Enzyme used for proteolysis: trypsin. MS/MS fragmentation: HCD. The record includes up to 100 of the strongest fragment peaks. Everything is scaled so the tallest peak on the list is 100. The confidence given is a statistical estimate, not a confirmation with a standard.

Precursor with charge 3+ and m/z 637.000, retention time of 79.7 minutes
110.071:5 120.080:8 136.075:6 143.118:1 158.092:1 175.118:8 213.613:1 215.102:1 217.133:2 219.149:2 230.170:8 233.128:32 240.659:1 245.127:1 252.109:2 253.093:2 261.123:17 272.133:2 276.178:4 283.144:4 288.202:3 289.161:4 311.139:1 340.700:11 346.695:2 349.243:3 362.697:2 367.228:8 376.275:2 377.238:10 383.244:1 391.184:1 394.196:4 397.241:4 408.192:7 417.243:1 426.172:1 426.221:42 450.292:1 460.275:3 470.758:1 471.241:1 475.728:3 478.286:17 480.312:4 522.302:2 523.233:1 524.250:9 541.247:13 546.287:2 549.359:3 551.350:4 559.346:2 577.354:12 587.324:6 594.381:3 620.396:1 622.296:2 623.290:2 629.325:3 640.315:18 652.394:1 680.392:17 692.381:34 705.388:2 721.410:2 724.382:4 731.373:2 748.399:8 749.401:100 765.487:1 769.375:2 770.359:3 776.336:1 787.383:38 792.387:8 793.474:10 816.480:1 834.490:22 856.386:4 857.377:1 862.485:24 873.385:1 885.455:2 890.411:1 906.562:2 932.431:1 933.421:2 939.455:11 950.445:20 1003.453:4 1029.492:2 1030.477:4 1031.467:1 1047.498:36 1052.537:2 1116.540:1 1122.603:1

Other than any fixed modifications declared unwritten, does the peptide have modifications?
Yes. What should be reported: a TMT 6/10/11-plex tag on the N-terminus.

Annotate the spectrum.
175.118 y1 +R; 289.161 y2 +N; 426.221 y3 +H; 213.613 y3(2+); 541.247 y4 +D; 640.315 y5 +V; 787.383 y6 +F; 394.196 y6(2+); 950.445 y7 +Y; 475.728 y7(2+); 1047.498 y8 +P; 524.250 y8(2+); 377.238 b1 +(+229.16)-F; 478.286 b2 +T; 577.354 b3 +V; 692.381 b4 +D; 749.401 b5 +G; 862.485 b6 +I; 1122.603 b8 +PY; 158.092 y1-NH3; 272.133 y2-NH3; 523.233 y4-H2O; 623.290 y5-NH3; 769.375 y6-H2O; 770.359 y6-NH3; 932.431 y7-H2O; 933.421 y7-NH3; 1029.492 y8-H2O; 1030.477 y8-NH3; 460.275 b2-H2O; 559.346 b3-H2O; 349.243 a1; 450.292 a2; 549.359 a3; 721.410 a5; 834.490 a6; 215.102 VD internal; 233.128 PY-CO internal; 252.109 HN internal; 253.093 DH internal; 261.123 PY internal; 283.144 YF-CO internal; 311.139 YF internal; 408.192 PYF internal; 110.071 imm(H); 120.080 imm(F); 136.075 imm(Y); 230.170 intact tag

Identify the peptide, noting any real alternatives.
1) (+229.16)-FTVDGIPYFVDHNR [0.99]

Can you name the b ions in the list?
b1, b2, b3, b4, b5, b6 and b8.

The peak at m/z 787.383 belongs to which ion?
Assignment for m/z 787.383: y6, i.e. the last 6 residues (FVDHNR), charge 1+.